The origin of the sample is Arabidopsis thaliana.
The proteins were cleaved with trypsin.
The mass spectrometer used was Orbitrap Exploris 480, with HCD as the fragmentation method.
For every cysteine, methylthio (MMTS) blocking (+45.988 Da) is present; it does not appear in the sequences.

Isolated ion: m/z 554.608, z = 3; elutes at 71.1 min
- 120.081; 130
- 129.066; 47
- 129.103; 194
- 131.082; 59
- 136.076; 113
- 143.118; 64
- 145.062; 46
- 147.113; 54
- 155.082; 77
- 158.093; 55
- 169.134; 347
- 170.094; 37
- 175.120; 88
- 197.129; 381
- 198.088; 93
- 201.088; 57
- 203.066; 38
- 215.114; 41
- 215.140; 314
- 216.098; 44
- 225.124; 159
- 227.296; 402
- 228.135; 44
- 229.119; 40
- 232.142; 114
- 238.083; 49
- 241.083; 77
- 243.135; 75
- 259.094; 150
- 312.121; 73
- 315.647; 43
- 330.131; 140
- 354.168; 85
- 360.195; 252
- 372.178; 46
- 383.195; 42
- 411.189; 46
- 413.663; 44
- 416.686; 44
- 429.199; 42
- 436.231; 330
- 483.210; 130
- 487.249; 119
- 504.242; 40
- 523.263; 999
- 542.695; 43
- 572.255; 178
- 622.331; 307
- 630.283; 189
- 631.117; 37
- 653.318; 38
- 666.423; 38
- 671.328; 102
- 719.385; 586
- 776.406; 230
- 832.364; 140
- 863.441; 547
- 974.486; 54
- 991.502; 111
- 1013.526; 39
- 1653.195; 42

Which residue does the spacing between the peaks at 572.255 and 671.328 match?
The distance between the peaks is 99.073, which fits the residue mass of valine (V), 99.068.

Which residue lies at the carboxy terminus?
Residue: arginine (R).

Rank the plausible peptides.
ELEEAVQSGPVSGFGR
Chance of being right: 0.99
Lower-ranked matches: -

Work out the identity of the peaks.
{"y5": 523.263, "y7": 719.385, "y9": 863.441, "int PV": 197.129, "int PV-CO": 169.134, "y4": 436.231, "a2": 215.140, "y6": 622.331, "y7 2+": 360.195, "y8": 776.406, "b5": 572.255, "b2-H2O": 225.124, "int EE": 259.094, "int EEA": 330.131, "imm(F)": 120.081, "b4-H2O": 483.210, "y10-H2O 2+": 487.249, "y2": 232.142, "y10": 991.502, "b6": 671.328, "int QS-H2O": 198.088, "y1": 175.120, "b3-H2O": 354.168, "int GP": 155.082, "int EE-H2O": 241.083, "b2": 243.135, "int EEA-H2O": 312.121, "int EA": 201.088, "y1-NH3": 158.093, "int SG": 145.062, "b3": 372.178, "int VQ": 228.135, "int QS": 216.098, "int EEAV": 429.199, "y2-NH3": 215.114, "b6-H2O": 653.318}